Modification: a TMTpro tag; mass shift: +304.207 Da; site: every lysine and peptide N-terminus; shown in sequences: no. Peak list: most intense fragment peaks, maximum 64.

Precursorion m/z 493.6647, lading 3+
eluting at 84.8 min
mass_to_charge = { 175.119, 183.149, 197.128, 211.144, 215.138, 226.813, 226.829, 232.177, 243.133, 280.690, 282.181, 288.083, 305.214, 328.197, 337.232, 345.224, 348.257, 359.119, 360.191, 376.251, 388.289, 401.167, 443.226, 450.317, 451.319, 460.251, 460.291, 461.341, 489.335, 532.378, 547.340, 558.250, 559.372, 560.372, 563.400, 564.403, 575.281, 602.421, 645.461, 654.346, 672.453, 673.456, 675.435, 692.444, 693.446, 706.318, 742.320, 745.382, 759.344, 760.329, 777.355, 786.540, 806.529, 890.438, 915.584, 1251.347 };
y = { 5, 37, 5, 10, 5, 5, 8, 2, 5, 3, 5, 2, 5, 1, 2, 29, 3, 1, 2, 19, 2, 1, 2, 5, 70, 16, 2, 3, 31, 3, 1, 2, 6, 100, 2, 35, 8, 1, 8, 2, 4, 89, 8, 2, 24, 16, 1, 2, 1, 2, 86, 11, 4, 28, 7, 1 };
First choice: AIALIELK
How sure: 0.99
Could also be: n/a
PTMs: only the fixed ones | Elemental formula: C57[13C]14H125N11[15N]4O17 | Monoisotopic mass: 1477.9729 Da | Bond coverage: 7 of 7 | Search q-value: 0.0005 | Observed mass: 1477.972 Da
Assigned peaks: 215.14 internal-IE-28, 243.13 internal-IE, 305.21 cleaved tag, 348.26 a1, 376.25 b1, 451.32 y1, 461.34 a2, 489.34 b2, 532.38 a3, 560.37 b3, 564.40 y2, 645.46 a4, 673.46 b4, 675.44 y3-18, 693.45 y3, 786.54 b5, 806.53 y4, 915.58 b6

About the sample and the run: The peptides result from digestion with trypsin. Measurements were performed with Orbitrap Fusion Lumos as the instrument.